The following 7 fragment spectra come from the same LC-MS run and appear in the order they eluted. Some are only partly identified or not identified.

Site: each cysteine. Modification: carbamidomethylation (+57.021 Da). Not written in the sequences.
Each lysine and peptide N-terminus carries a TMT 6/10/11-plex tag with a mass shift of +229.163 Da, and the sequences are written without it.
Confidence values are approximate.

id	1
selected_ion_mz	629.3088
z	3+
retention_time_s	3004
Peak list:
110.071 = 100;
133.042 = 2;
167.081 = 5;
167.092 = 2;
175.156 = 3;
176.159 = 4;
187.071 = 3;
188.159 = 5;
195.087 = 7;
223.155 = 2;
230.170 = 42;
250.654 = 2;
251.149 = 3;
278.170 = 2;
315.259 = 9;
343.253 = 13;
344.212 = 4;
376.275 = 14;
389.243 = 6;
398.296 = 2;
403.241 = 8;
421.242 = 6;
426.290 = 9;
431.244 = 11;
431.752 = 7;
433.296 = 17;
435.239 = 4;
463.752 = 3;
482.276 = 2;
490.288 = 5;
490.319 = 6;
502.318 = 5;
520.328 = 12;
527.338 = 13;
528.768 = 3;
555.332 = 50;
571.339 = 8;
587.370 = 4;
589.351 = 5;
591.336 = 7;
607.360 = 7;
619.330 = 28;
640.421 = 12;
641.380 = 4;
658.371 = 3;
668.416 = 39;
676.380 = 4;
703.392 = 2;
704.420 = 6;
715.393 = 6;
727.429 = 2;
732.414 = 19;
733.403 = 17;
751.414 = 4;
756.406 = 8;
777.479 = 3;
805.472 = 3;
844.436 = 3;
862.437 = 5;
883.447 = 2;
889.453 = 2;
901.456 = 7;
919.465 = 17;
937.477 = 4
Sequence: LM[+15.9949]ELHGEGS[+79.9663]SSGK
P(correct): 85%
Alternatives: LM[+15.9949]ELHGEGSS[+79.9663]SGK (confidence 10%)
Precursor error: -0.7 ppm; Bonds covered: 10 of 12; Order not shown by the fragments: E7-S9
Annotation, taking the likeliest candidate: 110.07 [H immonium] | 167.09 [int HG-CO] | 187.07 [int GE] | 195.09 [int HG] | 223.16 [int LH-CO] | 230.17 [whole tag] | 251.15 [int LH] | 315.26 [a1] | 343.25 [b1] | 376.28 [y1] | 426.29 [b2-CH4SO] | 433.30 [y2] | 435.24 [b5++] | 463.75 [b6++] | 490.29 [b2] | 502.32 [y3-H2O] | 520.33 [y3] | 528.77 [y9-H3PO4++] | 555.33 [b3-CH4SO] | 589.35 [y4-H2O] | 591.34 [a3] | 607.36 [y4] | 619.33 [b3] | 668.42 [b4-CH4SO] | 676.38 [y5-H3PO4] | 704.42 [a4] | 732.41 [b4] | 733.40 [y6-H3PO4] | 805.47 [b5-CH4SO] | 862.44 [y7-H3PO4] | 919.47 [y8-H3PO4]

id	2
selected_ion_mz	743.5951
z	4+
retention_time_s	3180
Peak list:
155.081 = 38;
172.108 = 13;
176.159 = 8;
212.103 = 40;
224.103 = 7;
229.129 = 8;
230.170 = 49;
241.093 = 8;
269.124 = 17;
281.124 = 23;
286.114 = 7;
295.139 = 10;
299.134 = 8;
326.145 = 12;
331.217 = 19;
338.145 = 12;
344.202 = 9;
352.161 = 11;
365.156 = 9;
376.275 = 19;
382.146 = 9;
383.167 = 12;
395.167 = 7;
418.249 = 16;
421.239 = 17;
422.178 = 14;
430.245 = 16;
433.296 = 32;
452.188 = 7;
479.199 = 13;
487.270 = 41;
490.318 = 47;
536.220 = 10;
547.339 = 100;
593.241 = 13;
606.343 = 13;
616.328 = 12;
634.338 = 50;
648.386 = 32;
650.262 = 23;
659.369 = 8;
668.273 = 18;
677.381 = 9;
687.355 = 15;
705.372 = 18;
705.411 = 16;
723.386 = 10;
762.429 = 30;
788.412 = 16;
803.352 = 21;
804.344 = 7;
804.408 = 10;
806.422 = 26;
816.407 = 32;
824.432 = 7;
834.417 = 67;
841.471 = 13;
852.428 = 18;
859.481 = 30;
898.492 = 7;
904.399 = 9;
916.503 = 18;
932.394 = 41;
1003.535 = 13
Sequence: TSS[+79.9663]FAEPGGGGGGGGGGPGGSASGPGGTGGGK
P(correct): 95%
Precursor error: +0.1 ppm; Bonds covered: 14 of 31; Order not shown by the fragments: S3-A5, P7-A22
Annotation: 155.08 [int PG] | 212.10 [int PGG] | 230.17 [whole tag] | 269.12 [int PGGG] | 299.13 [int PGGS] | 326.15 [int PGGGG] | 331.22 [b1] | 344.20 [y6-H2O++] | 376.28 [y1] | 383.17 [int PGGGGG] | 418.25 [b2] | 421.24 [y8-H2O++] | 430.25 [y8++] | 433.30 [y2] | 487.27 [b3-H3PO4] | 490.32 [y3] | 547.34 [y4] | 634.34 [b4-H3PO4] | 648.39 [y5] | 705.37 [b5-H3PO4] | 705.41 [y6] | 762.43 [y7] | 803.35 [b5] | 834.42 [b6-H3PO4] | 841.47 [y8-H2O] | 859.48 [y8] | 898.49 [y9-H2O] | 904.40 [a6] | 916.50 [y9] | 932.39 [b6] | 1003.54 [y10]

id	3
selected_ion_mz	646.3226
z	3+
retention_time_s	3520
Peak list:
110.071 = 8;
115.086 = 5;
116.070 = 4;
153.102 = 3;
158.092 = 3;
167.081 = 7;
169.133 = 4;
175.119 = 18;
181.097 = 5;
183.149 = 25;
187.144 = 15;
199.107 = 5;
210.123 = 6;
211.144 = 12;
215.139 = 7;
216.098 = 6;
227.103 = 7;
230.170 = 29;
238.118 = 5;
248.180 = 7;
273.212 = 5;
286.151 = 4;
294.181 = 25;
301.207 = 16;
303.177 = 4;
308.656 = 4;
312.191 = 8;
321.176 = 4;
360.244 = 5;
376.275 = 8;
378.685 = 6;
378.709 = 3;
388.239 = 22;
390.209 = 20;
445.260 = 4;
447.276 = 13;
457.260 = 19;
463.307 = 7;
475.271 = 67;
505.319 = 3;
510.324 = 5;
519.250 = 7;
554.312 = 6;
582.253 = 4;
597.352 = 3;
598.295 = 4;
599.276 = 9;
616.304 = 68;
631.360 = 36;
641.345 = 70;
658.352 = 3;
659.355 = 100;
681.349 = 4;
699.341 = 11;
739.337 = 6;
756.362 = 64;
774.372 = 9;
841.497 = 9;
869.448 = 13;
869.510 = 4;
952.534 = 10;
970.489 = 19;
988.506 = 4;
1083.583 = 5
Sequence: ASSPSPLTIGT[+79.9663]PESQR
P(correct): 99%
Precursor error: -2.4 ppm; Bonds covered: 9 of 15; Order not shown by the fragments: P4-S5, P6-T11
Annotation: 158.09 [y1-NH3] | 175.12 [y1] | 183.15 [int PL-CO] | 187.14 [int LT-CO] | 199.11 [int PE-CO] | 211.14 [int PL] | 215.14 [int LT] | 216.10 [int SQ] | 227.10 [int PE] | 230.17 [whole tag] | 273.21 [a1] | 286.15 [y2-NH3] | 294.18 [int PLT-H2O] | 301.21 [b1] | 303.18 [y2] | 308.66 [y5++] | 312.19 [int PLT] | 360.24 [a2] | 378.69 [y7-H3PO4++] | 388.24 [b2] | 390.21 [y3] | 447.28 [a3] | 457.26 [b3-H2O] | 475.27 [b3] | 519.25 [y4] | 554.31 [b4-H2O] | 598.30 [y5-H2O] | 599.28 [y5-NH3] | 616.30 [y5] | 631.36 [a5] | 641.35 [b5-H2O] | 659.36 [b5] | 699.34 [y6-H3PO4] | 756.36 [y7-H3PO4] | 869.45 [y8-H3PO4] | 952.53 [b8-H2O] | 970.49 [y9-H3PO4] | 1083.58 [y10-H3PO4]

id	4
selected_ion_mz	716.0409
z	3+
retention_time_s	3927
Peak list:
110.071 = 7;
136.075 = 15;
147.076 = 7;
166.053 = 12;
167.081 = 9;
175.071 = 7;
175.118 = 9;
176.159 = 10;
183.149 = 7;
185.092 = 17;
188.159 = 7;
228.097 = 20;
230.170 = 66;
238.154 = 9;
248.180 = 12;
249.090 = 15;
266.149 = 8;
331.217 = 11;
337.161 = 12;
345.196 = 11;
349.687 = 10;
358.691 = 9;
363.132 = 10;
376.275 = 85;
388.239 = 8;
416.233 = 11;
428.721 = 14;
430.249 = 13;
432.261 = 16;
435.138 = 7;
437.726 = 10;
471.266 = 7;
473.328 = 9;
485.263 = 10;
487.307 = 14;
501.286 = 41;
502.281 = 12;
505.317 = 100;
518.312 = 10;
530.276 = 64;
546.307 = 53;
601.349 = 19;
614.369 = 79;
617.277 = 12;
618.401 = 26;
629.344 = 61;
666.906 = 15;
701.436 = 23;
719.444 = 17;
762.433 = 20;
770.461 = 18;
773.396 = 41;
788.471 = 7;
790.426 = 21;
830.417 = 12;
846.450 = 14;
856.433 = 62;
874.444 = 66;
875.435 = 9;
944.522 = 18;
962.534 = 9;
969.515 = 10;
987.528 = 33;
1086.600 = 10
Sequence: DANVSGTLVSSS[+79.9663]TLEK
P(correct): 35%
Alternatives: DANVSGTLVS[+79.9663]SSTLEK (confidence 30%); DANVSGTLVSS[+79.9663]STLEK (confidence 25%); DANVSGTLVSSST[+79.9663]LEK (confidence 10%)
Annotation, taking the likeliest candidate: 147.08 [int SS-CO] | 175.07 [int SS] | 230.17 [whole tag] | 345.20 [b1] | 376.28 [y1] | 388.24 [a2] | 416.23 [b2] | 487.31 [y2-H2O] | 502.28 [a3] | 505.32 [y2] | 530.28 [b3] | 601.35 [a4] | 618.40 [y3] | 629.34 [b4] | 701.44 [y4-H2O] | 719.44 [y4] | 773.40 [b6] | 788.47 [y5-H3PO4] | 846.45 [a7] | 856.43 [b7-H2O] | 874.44 [b7] | 962.53 [y7-H3PO4] | 969.52 [b8-H2O] | 987.53 [b8] | 1086.60 [b9]

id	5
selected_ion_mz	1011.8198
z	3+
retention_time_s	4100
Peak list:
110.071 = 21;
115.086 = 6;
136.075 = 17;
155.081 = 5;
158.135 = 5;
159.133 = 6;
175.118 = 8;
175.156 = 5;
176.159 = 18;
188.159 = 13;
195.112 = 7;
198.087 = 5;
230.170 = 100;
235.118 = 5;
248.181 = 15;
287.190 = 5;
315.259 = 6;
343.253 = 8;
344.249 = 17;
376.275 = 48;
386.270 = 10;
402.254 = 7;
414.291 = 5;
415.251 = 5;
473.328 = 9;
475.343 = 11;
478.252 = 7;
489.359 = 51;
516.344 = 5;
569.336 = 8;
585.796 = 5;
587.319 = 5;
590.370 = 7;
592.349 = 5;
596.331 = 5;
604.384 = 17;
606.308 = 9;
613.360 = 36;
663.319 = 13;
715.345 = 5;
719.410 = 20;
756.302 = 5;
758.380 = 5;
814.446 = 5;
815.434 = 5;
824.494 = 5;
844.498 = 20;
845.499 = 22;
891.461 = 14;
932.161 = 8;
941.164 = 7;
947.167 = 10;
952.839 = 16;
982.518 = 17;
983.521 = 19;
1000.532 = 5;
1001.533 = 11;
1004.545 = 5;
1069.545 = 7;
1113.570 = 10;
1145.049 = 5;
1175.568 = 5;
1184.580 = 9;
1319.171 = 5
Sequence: RGTS[+79.9663]PRPPEGGLGYS[+79.9663]QLGDDDLK
P(correct): 40%
Alternatives: RGTSPRPPEGGLGY[+79.9663]S[+79.9663]QLGDDDLK (confidence 20%); RGTS[+79.9663]PRPPEGGLGY[+79.9663]SQLGDDDLK (confidence 20%); another sequence or form (confidence 20%)
Annotation, taking the likeliest candidate: 136.08 [Y immonium] | 230.17 [whole tag] | 376.28 [y1] | 386.27 [b1] | 489.36 [y2] | 516.34 [a3] | 604.38 [y3] | 613.36 [b4-H3PO4] | 719.41 [y4] | 891.46 [y6] | 1004.55 [y7]

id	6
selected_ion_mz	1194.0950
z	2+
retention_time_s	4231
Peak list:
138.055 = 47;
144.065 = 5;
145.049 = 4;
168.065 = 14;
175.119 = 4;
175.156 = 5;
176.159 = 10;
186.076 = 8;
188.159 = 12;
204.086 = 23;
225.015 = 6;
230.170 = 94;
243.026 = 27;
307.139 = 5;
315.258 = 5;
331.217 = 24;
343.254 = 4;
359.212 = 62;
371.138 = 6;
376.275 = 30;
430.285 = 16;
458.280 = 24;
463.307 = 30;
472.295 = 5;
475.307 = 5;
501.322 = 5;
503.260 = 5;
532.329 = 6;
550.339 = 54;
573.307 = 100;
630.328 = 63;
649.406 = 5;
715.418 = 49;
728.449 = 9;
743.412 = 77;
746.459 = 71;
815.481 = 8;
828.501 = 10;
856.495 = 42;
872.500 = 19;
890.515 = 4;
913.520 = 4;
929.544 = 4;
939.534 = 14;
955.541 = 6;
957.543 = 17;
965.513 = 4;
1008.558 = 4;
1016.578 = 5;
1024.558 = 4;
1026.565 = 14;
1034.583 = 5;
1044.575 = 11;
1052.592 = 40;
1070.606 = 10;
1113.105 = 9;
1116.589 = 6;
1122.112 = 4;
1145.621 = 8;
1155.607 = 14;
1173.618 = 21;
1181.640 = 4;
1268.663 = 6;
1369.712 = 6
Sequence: EVDGLLTSEPM[+15.9949]GS[+79.9663]PVSSK
P(correct): 99%
Precursor error: +0.4 ppm; Bonds covered: 14 of 17; Order not shown by the fragments: P10-S13
Annotation: 230.17 [whole tag] | 331.22 [a1] | 359.21 [b1] | 376.28 [y1] | 430.29 [a2] | 458.28 [b2] | 463.31 [y2] | 532.33 [y3-H2O] | 550.34 [y3] | 573.31 [b3] | 630.33 [b4] | 649.41 [y4] | 715.42 [a5] | 728.45 [y5-H2O] | 743.41 [b5] | 746.46 [y5] | 815.48 [y6-H3PO4] | 828.50 [a6] | 856.50 [b6] | 872.50 [y7-H3PO4] | 929.54 [a7] | 939.53 [b7-H2O] | 957.54 [b7] | 1016.58 [a8] | 1026.57 [b8-H2O] | 1044.58 [b8] | 1116.59 [y9-H3PO4] | 1145.62 [a9] | 1155.61 [b9-H2O] | 1173.62 [b9]

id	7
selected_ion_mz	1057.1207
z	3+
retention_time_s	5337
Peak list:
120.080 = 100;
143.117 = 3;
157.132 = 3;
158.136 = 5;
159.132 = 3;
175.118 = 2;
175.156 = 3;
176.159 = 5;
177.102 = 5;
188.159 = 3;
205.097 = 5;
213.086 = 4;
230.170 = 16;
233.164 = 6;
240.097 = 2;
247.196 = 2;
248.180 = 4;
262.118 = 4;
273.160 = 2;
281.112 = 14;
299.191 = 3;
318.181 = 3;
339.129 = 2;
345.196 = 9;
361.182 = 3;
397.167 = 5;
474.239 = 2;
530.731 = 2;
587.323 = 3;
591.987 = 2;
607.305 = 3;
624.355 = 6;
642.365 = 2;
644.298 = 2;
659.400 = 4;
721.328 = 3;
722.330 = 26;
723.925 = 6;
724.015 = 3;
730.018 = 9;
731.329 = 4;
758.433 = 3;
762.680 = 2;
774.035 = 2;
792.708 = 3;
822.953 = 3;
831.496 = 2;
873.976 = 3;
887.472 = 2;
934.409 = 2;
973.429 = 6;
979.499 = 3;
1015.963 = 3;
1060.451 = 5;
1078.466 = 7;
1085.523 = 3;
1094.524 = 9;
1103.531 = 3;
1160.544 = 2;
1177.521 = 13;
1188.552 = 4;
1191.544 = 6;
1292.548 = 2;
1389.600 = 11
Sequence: DEKKEES[+79.9663]EES[+79.9663]DDDMGFGLFD
P(correct): 90%
Precursor error: +0.7 ppm; Bonds covered: 6 of 19; Order not shown by the fragments: K4-E5, S7-L18, F19-D20
Annotation: 120.08 [F immonium] | 230.17 [whole tag] | 262.12 [int GFG] | 281.11 [y2] | 318.18 [int FGL] | 345.20 [b1] | 474.24 [b2] | 659.40 [b5++] | 723.93 [b6++] | 758.43 [b7-H3PO4++] | 822.95 [b8-H3PO4++] | 831.50 [b3] | 887.47 [b9-H3PO4++]

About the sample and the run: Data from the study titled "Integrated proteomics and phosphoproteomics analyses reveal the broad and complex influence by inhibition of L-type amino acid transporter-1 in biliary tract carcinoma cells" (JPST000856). The sample derives from Homo sapiens. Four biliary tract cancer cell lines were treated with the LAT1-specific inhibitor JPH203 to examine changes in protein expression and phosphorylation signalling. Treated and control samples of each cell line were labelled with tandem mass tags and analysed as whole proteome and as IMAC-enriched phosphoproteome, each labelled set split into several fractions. Conditions of this sample: strain: KKU-100; material: biliary tract cancer cells; extract: IMAC phosphopeptide enrichment. Peptides were produced with trypsin as the protease. Instrument of acquisition: Q Exactive.